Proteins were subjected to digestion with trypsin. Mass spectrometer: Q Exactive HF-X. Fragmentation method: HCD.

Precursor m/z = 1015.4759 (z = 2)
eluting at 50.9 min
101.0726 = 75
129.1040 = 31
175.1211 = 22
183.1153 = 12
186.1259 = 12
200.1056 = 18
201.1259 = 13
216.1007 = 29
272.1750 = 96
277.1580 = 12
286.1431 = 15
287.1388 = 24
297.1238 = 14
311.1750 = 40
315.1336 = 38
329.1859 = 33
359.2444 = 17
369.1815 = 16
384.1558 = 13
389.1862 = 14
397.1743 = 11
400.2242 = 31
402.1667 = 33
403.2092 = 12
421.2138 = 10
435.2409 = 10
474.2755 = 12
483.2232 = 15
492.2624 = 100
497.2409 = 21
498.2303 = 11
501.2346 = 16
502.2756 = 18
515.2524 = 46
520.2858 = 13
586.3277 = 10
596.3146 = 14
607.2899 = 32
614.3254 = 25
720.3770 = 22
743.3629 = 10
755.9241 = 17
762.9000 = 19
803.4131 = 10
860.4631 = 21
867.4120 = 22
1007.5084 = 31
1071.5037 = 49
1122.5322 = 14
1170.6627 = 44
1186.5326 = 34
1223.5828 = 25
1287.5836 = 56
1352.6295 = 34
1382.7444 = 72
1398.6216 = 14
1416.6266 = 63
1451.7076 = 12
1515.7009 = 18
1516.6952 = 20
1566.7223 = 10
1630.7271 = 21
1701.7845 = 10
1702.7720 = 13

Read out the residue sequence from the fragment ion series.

Precursor record: m/z 1015.4759 | charge 2+ | neutral mass 2028.937 Da.

y ions, from the C-terminus, starting at water plus a proton (19.018):
y1 175.1211: +156.1033 = R
y2 272.1750: +97.0539 = P
y3 435.2409: +163.0659 = Y
y4 492.2624: +57.0215 = G
y5 607.2899: +115.0275 = D
y6 720.3770: +113.0871 = L/I
y7 867.4120: +147.0350 = M(+15.99)
y9 1071.5037: +204.0917 = maybe F + G; order not shown
y10 1186.5326: +115.0289 = D
y11 1287.5836: +101.0510 = T
y12 1416.6266: +129.0430 = E
y13 1515.7009: +99.0743 = V
y14 1630.7271: +115.0262 = D
End of the y ladder to MH+: 399.22 = an unresolved gap

b ladder from the N-terminus, baseline proton = 1.007:
b2 201.1259: +200.1186 = maybe L/I + S, or T + V; order not shown
b3 329.1859: +128.0600 = Q
b4 400.2242: +71.0383 = A
b5 515.2524: +115.0282 = D
b6 614.3254: +99.0730 = V
b7 743.3629: +129.0375 = E

What the steps support is [gap 200.1186]QADVETD[gap 204.0917]M[Oxidation]LDGYPR; they leave the rest open. L is written for L/I.

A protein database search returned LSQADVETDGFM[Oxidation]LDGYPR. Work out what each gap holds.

200.1186: LS, 200.116 by calculation
204.0917: GF, 204.090 by calculation
Whole peptide: calculated 2028.910 Da, measured 2028.937.

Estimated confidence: 0.99
Assigned peaks: 101.0726 is imm Q; 175.1211 is y1+; 183.1153 is b2-H2O+; 200.1056 is QA internal; 201.1259 is b2+; 216.1007 is SQ internal; 272.1750 is y2+; 286.1431 is ADV internal; 287.1388 is SQA internal; 311.1750 is b3-H2O+; 315.1336 is QAD internal; 329.1859 is b3+; 400.2242 is b4+; 402.1667 is SQAD internal; 435.2409 is y3+; 492.2624 is y4+; 497.2409 is b5-H2O+; 498.2303 is b5-NH3+; 515.2524 is b5+; 586.3277 is a6+; 596.3146 is b6-H2O+; 607.2899 is y5+; 614.3254 is b6+; 720.3770 is y6+; 743.3629 is b7+; 803.4131 is y7-CH4SO+; 867.4120 is y7+; 1007.5084 is y9-CH4SO+; 1071.5037 is y9+; 1122.5322 is y10-CH4SO+; 1186.5326 is y10+; 1223.5828 is y11-CH4SO+; 1287.5836 is y11+; 1352.6295 is y12-CH4SO+; 1398.6216 is y12-H2O+; 1416.6266 is y12+; 1451.7076 is y13-CH4SO+; 1515.7009 is y13+; 1516.6952 is y13+ isotope; 1566.7223 is y14-CH4SO+; 1630.7271 is y14+